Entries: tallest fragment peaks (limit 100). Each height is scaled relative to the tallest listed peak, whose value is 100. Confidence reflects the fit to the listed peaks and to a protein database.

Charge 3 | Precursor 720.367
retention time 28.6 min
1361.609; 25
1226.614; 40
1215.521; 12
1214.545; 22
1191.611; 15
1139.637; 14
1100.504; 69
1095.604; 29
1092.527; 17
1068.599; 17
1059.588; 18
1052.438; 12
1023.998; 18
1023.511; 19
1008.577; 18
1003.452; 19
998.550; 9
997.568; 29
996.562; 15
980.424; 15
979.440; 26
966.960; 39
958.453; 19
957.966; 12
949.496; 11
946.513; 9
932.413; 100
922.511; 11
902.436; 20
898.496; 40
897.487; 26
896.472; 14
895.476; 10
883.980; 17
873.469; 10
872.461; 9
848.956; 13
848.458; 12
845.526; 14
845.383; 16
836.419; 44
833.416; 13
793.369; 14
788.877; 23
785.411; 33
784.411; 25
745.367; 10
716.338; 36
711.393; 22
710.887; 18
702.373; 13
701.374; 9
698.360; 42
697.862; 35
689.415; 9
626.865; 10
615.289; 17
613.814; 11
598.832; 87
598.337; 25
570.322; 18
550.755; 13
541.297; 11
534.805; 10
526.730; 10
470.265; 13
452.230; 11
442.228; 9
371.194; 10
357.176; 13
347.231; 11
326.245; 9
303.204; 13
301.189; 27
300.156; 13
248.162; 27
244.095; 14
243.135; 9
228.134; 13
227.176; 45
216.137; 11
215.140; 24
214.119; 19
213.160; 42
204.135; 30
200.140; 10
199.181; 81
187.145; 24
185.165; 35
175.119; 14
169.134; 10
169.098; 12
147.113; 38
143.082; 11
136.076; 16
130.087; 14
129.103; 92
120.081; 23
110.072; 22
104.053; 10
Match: ILENISKFNPASETYNYR
Match confidence: 0.99
Modified residues: none
Theoretical neutral mass: 2158.0695 Da
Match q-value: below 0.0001
From protein: UDP-N-acetylglucosamine 2-epimerase homolog (MMP0357, Q6M0B4)
Residues: 323-340
Species: Methanococcus maripaludis
Precursor neutral mass: 2158.079 Da
Explained peaks: immonium F at 120.081 | immonium Y at 136.076 | y1 at 175.119 | a2 at 199.181 | b2 at 227.176 | internal LEN at 357.176 | y3 at 452.230 | b4 at 470.265 | y9^2+ at 550.755 | y4 at 615.289 | y5 at 716.338 | y12^2+ at 745.367 | y13^2+ at 788.877 | y14-18^2+ at 836.419 | y6 at 845.383 | y15^2+ at 902.436 | y7 at 932.413 | y16-18^2+ at 957.966 | y16-17^2+ at 958.453 | y16^2+ at 966.960 | y8 at 1003.452 | y17^2+ at 1023.511 | b9 at 1059.588 | y9 at 1100.504 | y10 at 1214.545 | y11 at 1361.609

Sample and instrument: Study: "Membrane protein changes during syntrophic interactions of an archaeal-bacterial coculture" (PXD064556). Species in the dataset: Nitratidesulfovibrio vulgaris str. Hildenborough and Methanococcus maripaludis S2. The sample: treatment: monoculture; material: whole cells; medium: CCMA medium, anaerobic, 37 °C; time: stationary phase. For digestion, trypsin was used. Acquired on Orbitrap Exploris 480 with HCD.